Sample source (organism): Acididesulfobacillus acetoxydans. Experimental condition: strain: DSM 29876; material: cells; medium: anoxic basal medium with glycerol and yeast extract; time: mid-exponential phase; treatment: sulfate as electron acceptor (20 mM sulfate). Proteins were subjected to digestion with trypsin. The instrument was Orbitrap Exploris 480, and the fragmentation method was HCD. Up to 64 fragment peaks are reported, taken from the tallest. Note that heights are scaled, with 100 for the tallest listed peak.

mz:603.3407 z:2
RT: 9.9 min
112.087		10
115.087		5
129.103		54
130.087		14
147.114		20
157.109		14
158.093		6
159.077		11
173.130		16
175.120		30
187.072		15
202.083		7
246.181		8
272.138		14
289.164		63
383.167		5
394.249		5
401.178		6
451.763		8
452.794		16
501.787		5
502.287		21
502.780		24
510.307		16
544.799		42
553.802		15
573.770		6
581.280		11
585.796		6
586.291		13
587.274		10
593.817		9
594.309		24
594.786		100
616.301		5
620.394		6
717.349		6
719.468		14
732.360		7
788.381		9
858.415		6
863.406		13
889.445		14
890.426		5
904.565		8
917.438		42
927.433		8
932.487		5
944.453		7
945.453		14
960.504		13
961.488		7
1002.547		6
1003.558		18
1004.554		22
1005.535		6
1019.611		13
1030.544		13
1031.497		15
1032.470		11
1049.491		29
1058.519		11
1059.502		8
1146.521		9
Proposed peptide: GEDGKVRFAKV (very high)
Modifications: none; Elemental formula: C53H88N16O16; Calculated monoisotopic mass: 1204.6564 Da; Error: +8.6 ppm; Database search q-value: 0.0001; Protein match: ATP-dependent Clp protease ATP-binding subunit signature (DEACI_0692, A0A8S0VVS2); Position in protein: 805-815; Taxon: Acididesulfobacillus acetoxydans; Neutral mass: 1204.667 Da
Peak identities: y2 +KV (246.18), y5 +RFA (620.39), y6 +V (719.47), y8 +GK (904.57), y8++ (452.79), y9 +D (1019.61), y9++ (510.31), b2 +GE (187.07), b6 (586.29), b8 +RF (889.45), b9 +A (960.50), b10++ +K (544.80), y9-NH3++ (501.79), a2 (159.08), R-NH3 immonium (112.09)